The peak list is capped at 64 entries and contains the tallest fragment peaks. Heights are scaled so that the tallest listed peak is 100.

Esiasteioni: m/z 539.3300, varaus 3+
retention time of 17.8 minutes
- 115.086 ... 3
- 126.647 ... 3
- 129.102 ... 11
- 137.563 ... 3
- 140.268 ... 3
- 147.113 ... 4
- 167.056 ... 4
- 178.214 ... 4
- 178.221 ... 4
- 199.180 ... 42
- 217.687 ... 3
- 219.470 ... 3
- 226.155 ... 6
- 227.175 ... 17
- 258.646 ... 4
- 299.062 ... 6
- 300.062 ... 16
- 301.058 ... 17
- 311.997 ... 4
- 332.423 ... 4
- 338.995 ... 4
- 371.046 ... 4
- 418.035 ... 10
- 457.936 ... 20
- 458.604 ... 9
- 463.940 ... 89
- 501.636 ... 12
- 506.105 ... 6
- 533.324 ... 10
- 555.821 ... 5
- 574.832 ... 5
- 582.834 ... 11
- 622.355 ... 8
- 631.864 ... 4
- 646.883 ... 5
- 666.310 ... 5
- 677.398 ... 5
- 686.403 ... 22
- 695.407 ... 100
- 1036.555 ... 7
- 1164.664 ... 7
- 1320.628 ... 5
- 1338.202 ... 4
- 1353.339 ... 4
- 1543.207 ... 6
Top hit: LLPKKTESQKTKSK 0.90
Modified residues: none; Theoretical neutral mass: 1614.9669 Da; Precursor mass error: +0.8 ppm; Bonds covered: 6 of 13; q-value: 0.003; Protein match: Histone H2A.J (H2AJ, Q9BTM1); Organism: Homo sapiens; Order taken from the database: T6-S13
Fragment ions:
y1-H2O	129.102
y1	147.113
a2	199.180
internal PK	226.155
b2	227.175
y12 3+	463.940
y13 3+	501.636
p-H2O 3+	533.324
y10 2+	582.834
y11 2+	646.883
y12-H2O 2+	686.403
y12 2+	695.407
y9	1036.555
y10	1164.664

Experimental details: Origin (species): Homo sapiens. Conditions of this sample: extract: HLA-I bound peptides (immunoprecipitation). No protease step here; the peptides were measured undigested. Precursors were fragmented using HCD; instrument: Orbitrap Fusion Lumos.